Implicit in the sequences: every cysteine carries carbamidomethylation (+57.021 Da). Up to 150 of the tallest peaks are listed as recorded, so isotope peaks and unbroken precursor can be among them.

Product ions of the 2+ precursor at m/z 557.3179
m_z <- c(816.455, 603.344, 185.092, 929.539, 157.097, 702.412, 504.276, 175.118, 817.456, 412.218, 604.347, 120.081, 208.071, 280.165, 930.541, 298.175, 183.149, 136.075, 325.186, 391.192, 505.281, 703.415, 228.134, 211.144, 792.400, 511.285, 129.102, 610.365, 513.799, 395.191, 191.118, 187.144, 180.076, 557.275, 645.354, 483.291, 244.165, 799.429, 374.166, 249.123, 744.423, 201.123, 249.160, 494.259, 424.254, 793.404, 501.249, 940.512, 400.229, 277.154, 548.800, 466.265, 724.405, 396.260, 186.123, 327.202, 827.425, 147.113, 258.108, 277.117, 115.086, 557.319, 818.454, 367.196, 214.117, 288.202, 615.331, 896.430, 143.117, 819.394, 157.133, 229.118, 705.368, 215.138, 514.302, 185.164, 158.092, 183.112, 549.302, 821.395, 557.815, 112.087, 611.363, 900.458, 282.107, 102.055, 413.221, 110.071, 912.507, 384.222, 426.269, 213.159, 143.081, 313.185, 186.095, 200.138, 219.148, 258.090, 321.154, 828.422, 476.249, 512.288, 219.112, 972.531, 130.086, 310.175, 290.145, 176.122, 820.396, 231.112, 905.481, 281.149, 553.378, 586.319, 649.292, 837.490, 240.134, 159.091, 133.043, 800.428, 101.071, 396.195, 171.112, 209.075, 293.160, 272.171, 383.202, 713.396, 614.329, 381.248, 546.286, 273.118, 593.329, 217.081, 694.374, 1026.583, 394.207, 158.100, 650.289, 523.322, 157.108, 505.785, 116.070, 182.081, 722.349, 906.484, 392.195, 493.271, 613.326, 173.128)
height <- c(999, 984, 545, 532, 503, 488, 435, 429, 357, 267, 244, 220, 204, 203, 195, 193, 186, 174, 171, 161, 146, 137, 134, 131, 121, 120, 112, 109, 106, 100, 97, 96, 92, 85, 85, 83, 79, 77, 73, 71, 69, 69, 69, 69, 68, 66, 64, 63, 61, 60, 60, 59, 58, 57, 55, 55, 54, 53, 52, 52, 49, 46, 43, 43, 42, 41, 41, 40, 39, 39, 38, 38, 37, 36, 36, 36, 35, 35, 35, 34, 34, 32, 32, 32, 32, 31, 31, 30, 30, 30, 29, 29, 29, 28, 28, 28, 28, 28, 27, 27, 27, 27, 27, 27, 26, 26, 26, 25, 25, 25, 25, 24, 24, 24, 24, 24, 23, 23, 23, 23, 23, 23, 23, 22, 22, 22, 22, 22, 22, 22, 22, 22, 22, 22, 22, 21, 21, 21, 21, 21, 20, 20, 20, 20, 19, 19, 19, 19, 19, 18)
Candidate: SPLNVVITDR (prob. 0.99)
Modified residues: none | Calculated monoisotopic mass: 1112.6190 Da | Precursor error: +2.0 ppm | Explained intensity: 70% | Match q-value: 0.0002 | Observed mass: 1112.621 Da | Order not fixed by the main ion series: none
Ions assigned:
112.087  immonium R-NH3
157.097  a2
157.108  y1-H2O
158.092  y1-NH3
175.118  y1
176.122  y1+i
183.149  PL-CO internal
185.092  b2
185.164  VI-CO internal
186.095  b2+i
186.123  NV-CO internal
187.144  IT-CO internal
200.138  LN-CO internal
211.144  PL internal
213.159  VI internal
214.117  NV internal
215.138  IT internal
217.081  TD internal
228.134  LN internal
273.118  y2-NH3
280.165  b3-H2O
290.145  y2
298.175  b3
313.185  NVV internal
325.186  PLN internal
327.202  LNV internal
374.166  y3-NH3
384.222  a4
391.192  y3
392.195  y3+i
394.207  b4-H2O
395.191  b4-NH3
396.195  b4-NH3+i
412.218  b4
413.221  b4+i
424.254  PLNV internal
426.269  LNVV internal
483.291  a5
493.271  b5-H2O
494.259  b5-NH3
504.276  y4
505.281  y4+i
511.285  b5
512.288  b5+i
513.799  y9²⁺
514.302  y9²⁺+i
523.322  PLNVV internal
548.800  parent-NH3²⁺
549.302  parent-NH3²⁺+i
586.319  y5-NH3
593.329  b6-NH3
603.344  y5
604.347  y5+i
702.412  y6
703.415  y6+i
799.429  y7-NH3
800.428  y7-NH3+i
816.455  y7
817.456  y7+i
818.454  y7+2i
912.507  y8-NH3
929.539  y8
930.541  y8+i
1026.583  y9

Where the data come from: The origin of the sample is Actinia fragacea. Sample conditions: material: nematocysts; extract: SDT buffer protein extract, trypsin digest. Proteolytic enzyme: trypsin. MS/MS acquired on Q Exactive HF.